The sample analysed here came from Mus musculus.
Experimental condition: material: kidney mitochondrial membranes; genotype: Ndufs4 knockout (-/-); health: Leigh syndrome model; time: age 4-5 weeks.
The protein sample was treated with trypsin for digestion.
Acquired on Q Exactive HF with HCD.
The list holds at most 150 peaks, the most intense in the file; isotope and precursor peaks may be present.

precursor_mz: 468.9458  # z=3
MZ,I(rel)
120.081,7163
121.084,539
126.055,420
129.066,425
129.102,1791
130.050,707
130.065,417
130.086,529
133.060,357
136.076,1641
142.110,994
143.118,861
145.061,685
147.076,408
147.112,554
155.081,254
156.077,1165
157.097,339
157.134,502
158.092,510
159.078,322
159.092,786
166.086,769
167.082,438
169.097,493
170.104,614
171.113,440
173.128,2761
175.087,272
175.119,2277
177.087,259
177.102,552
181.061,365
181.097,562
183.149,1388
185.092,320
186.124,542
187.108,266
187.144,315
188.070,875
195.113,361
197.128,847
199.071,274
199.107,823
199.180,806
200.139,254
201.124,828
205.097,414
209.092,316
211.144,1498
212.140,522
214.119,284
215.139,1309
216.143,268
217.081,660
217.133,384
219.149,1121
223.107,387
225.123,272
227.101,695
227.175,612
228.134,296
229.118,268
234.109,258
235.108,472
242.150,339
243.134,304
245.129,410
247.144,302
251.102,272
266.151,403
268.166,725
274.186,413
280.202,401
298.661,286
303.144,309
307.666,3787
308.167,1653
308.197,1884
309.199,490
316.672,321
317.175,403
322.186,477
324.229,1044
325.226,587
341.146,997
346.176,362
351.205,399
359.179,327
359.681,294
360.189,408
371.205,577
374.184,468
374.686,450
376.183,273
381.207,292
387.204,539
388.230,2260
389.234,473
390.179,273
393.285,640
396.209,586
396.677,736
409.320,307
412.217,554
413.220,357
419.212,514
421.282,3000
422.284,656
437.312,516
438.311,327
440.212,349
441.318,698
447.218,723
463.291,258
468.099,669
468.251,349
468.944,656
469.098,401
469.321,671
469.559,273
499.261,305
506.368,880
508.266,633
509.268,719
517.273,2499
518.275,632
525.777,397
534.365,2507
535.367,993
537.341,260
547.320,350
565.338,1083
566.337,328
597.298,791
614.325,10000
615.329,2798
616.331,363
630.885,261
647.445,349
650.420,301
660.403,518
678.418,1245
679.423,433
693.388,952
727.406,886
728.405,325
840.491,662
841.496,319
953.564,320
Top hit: GSPPLLLLPENVR
Posterior probability: 99%
Close rivals: none close
Modified residues: none; Theoretical neutral mass: 1403.8136 Da; Cleavages seen: 9 of 12; Protein: Low-density lipoprotein receptor-related protein 2 (Lrp2, A2ARV4); Observed mass: 1403.816 Da; Residues whose order the peaks leave open: G1-S2, P3-L5
Peak labels: 614.325 is y5, 307.666 is y5 2+, 421.282 is int. PPLL, 615.329 is y5 isotope, 534.365 is int. PPLLL, 517.273 is y4, 175.119 is y1, 388.230 is y3, 308.197 is int. PPL, 308.167 is y5 2+ isotope, 678.418 is b7, 565.338 is b6, 324.229 is int. PLL, 341.146 is int. PEN, 535.367 is int. PPLLL isotope, 727.406 is y6, 597.298 is y5-NH3, 145.061 is b2, 840.491 is y7, 422.284 is int. PPLL isotope, 468.944 is precursor 3+, 518.275 is y4 isotope, 371.205 is y3-NH3, 660.403 is b7-H2O, 437.312 is int. PLLL, 158.092 is y1-NH3, 309.199 is int. PPL isotope, 389.234 is y3 isotope, 679.423 is b7 isotope, 274.186 is y2, 616.331 is y5 2nd isotope, 547.320 is b6-H2O, 647.445 is int. PPLLLL, 440.212 is int. PENV, 566.337 is b6 isotope, 728.405 is y6 isotope, 953.564 is y8, 841.496 is y7 isotope, 499.261 is y4-H2O, 650.420 is a7, 298.661 is y5-H2O 2+, 214.119 is a3, 630.885 is y11 2+, 537.341 is a6